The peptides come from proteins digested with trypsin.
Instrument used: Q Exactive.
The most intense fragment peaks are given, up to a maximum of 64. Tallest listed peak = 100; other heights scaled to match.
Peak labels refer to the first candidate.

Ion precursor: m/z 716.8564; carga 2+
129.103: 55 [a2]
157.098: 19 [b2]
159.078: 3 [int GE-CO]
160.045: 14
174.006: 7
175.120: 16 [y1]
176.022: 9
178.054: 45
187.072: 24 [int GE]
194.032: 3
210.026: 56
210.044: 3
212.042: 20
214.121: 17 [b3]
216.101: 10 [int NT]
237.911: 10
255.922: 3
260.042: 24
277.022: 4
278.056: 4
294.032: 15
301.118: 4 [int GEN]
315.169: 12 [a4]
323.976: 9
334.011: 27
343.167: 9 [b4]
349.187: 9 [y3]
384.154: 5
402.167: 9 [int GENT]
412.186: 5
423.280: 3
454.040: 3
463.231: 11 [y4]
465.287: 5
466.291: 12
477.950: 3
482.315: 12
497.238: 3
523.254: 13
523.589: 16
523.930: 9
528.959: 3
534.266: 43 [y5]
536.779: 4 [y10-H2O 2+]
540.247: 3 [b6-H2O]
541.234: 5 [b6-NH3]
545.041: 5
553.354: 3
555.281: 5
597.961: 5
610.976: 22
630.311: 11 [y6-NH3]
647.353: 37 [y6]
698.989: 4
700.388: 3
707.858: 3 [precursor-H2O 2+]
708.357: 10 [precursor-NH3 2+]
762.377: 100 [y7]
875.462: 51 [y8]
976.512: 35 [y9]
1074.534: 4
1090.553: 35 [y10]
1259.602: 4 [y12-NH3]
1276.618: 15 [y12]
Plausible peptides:
1. GVGENTIDIANSSR (confidence 99%)
Molecular formula: C57H97N19O24
Bonds covered: 11 of 13
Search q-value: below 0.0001
Observed mass: 1431.698 Da